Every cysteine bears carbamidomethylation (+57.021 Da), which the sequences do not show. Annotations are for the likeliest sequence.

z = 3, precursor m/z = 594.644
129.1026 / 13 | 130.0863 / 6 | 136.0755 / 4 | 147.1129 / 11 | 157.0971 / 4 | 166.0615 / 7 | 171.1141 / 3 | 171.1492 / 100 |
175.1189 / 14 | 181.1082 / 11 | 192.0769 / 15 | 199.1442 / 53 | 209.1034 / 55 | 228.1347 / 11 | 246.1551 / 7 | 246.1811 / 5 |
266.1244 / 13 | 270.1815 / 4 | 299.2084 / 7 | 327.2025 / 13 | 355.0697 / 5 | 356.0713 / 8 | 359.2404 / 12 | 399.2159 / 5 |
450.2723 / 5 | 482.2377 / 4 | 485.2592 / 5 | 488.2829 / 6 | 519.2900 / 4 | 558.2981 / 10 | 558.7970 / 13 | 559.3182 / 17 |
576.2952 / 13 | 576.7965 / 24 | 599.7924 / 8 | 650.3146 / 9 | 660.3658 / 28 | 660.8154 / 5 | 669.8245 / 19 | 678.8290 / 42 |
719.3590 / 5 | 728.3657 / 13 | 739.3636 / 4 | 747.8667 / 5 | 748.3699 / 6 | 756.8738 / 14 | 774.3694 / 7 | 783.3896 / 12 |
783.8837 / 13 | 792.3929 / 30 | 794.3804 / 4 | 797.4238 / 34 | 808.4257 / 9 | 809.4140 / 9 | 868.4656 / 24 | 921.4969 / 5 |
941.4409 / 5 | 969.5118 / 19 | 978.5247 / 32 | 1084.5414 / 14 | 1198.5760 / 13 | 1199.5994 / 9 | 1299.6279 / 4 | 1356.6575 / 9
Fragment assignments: 175.1189 [y(1)]; 246.1551 [y(2)]; 359.2404 [y(3)]; 488.2829 [y(4)]; 559.3182 [y(5)]; 660.3658 [y(6)]; 797.4238 [y(7)]; 399.2159 [y(7)^2+]; 868.4656 [y(8)]; 969.5118 [y(9)]; 485.2592 [y(9)^2+]; 1084.5414 [y(10)]; 1198.5760 [y(11)]; 599.7924 [y(11)^2+]; 1299.6279 [y(12)]; 650.3146 [y(12)^2+]; 1356.6575 [y(13)]; 678.8290 [y(13)^2+]; 728.3657 [y(14)^2+]; 756.8738 [y(15)^2+]; 792.3929 [y(16)^2+]; 199.1442 [b(2)]; 270.1815 [b(3)]; 327.2025 [b(4)]; 669.8245 [y(13)-18^2+]; 719.3590 [y(14)-18^2+]; 747.8667 [y(15)-18^2+]; 783.3896 [y(16)-18^2+]; 783.8837 [y(16)-17^2+]; 171.1492 [a(2)]; 299.2084 [a(4)]; 129.1026 [internal-GV-28]; 157.0971 [internal-GV]; 171.1141 [internal-VA]; 228.1347 [internal-VAG]; 748.3699 [y(15)-18^2+ isotope]
Proposed peptide: VVAGVGTNDTAHTAELAR 99%
Matched intensity: 66% | Backbone bonds with an ion: 16 of 17 | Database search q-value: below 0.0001 | Protein: 4-hydroxy-tetrahydrodipicolinate synthase (dapA, Q0RDU6) | Measured neutral mass: 1780.910 Da | Stretches of unproven order: none
Further peaks fit a co-eluting peptide: AHGLGETAGFVK, 2+, precursor 593.81. Ions: 147.1129 [y(1)]; 209.1034 [b(2)]; 246.1811 [y(2)]; 266.1244 [b(3)]; 450.2723 [y(4)]; 794.3804 [b(9)]; 808.4257 [y(8)]; 978.5247 [y(10)]

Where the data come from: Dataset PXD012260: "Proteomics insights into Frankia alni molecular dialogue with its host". Sample organism: Frankia alni ACN14a. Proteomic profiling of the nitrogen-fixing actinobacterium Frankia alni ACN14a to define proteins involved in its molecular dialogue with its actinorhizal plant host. Recorded for this sample: strain: ACN14a. The peptides result from digestion with trypsin. MS instrument: Q Exactive.